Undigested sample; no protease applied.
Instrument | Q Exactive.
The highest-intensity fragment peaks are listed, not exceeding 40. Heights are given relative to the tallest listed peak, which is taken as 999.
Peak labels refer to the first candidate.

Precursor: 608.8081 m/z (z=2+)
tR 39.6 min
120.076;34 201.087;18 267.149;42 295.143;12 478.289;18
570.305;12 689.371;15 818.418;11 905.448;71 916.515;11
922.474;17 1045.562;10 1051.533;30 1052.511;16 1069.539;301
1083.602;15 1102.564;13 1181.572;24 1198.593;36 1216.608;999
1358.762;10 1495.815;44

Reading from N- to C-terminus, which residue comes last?
Residue: phenylalanine (F).

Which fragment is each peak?
267.15 is a2 | 295.14 is b2 | 478.29 is y3 | 689.37 is y5-17 | 818.42 is y6-17 | 905.45 is y7-17 | 922.47 is y7 | 1051.53 is b8 | 1052.51 is y8-17 | 1069.54 is y8 | 1216.61 is prec

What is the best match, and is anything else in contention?
FFSEVERRF (0.99)